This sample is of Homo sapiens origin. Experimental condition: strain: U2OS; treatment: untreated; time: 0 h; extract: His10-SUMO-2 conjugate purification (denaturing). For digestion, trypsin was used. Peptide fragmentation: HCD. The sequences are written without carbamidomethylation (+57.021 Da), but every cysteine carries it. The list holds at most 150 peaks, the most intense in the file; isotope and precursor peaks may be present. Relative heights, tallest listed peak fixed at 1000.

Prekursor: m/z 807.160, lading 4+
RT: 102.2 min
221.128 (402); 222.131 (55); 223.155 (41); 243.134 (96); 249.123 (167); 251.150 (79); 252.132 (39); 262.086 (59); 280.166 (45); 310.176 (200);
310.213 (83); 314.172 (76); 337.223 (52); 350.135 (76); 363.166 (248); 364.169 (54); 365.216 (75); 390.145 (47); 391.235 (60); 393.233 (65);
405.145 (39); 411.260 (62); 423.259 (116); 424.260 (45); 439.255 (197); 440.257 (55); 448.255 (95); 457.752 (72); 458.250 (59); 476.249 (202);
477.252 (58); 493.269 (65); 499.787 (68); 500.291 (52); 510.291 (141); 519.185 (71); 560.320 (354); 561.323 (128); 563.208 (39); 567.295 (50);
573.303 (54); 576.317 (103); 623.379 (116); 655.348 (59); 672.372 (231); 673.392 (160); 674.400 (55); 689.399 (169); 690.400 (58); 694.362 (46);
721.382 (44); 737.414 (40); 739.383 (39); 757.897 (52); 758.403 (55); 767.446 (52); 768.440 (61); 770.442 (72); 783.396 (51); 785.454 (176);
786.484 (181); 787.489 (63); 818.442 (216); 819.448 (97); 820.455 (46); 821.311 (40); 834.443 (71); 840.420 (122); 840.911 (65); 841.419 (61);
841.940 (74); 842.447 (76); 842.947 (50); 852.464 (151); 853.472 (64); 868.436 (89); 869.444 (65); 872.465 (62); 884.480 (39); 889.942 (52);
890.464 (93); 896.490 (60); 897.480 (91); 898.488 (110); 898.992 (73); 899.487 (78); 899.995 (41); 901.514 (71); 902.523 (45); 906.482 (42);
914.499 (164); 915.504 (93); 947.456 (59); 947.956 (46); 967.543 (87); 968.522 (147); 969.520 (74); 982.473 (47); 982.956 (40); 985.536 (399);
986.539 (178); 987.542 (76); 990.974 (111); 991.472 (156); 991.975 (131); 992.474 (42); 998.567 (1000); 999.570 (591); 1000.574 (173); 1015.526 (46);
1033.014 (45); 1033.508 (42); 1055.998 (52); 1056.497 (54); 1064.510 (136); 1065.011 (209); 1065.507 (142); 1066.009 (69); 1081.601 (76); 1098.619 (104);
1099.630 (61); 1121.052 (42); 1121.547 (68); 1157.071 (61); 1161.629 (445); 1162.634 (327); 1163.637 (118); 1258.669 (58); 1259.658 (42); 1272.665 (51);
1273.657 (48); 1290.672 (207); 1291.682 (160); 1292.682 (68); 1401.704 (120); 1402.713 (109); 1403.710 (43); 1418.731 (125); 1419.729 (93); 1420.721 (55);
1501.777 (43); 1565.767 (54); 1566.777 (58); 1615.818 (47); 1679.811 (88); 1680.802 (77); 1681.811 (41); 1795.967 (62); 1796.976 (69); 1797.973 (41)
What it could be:
  TFNLPVLEALFSDVNM[+15.9949]QEYPDLIHIYK	0.99
Chemical formula: C150H225N33O44S
Fragment matches: 998.567 y8, 999.570 y8+i, 1161.629 y9, 221.128 a2, 985.536 b9, 560.320 y4, 1162.634 y9+i, 363.166 b3, 672.372 b6, 1065.011 y17²⁺+i, 1290.672 y10, 476.249 b4, 310.176 y2, 439.255 int. PVLE, 786.484 y6, 986.539 b9+i, 785.454 b7, 1000.574 y8+2i, 689.399 int. PDLIHI, 249.123 b2, 914.499 b8, 1291.682 y10+i, 991.472 y16²⁺+i, 1065.507 y17²⁺+2i, 510.291 int. PVLEA, 1064.510 y17²⁺, 991.975 y16²⁺+2i, 561.323 y4+i, 1418.731 y11, 1401.704 y11-NH3, 1163.637 y9+2i, 423.259 y3, 623.379 int. PVLEAL, 990.974 y16²⁺, 1402.713 y11-NH3+i, 1098.619 b10, 576.317 int. PDLIH, 243.134 int. LE, 448.255 a4, 915.504 b8+i, 1419.729 y11+i, 897.480 b8-NH3, 1679.811 y13, 310.213 int. LPV, 251.150 int. IH, 1680.802 y13+i, 314.172 int. LEA, 1081.601 b10-NH3, 987.542 b9+2i, 350.135 int. FSD, 519.185 int. NM[+15.9949]QE, 901.514 y7, 1066.009 y17²⁺+3i, 1292.682 y10+2i, 1121.547 y18²⁺+i, 499.787 y8²⁺, 787.489 y6+i, 1099.630 b10+i, 896.490 b8-H2O, 655.348 b6-NH3, 947.456 y15²⁺, 262.086 int. NM[+15.9949], 1566.777 y12+i, 690.400 int. PDLIHI+i, 477.252 b4+i, 222.131 a2+i, 1420.721 y11+2i, 440.257 int. PVLE+i, 364.169 b3+i, 1056.497 y17-NH3²⁺+i, 1565.767 y12, 573.303 b5, 1055.998 y17-NH3²⁺, 500.291 y8²⁺+i, 767.446 b7-H2O, 889.942 y14²⁺, 1272.665 y10-H2O, 1273.657 y10-H2O+i, 1615.818 y13-CH4SO, 390.145 int. NM[+15.9949]Q, 947.956 y15²⁺+i, 424.260 y3+i, 902.523 y7+i, 1501.777 y12-CH4SO, 1403.710 y11-NH3+2i, 992.474 y16²⁺+3i, 1121.052 y18²⁺, 1681.811 y13+2i, 223.155 int. IH-CO, 405.145 int. M[+15.9949]QE, 884.480 y7-NH3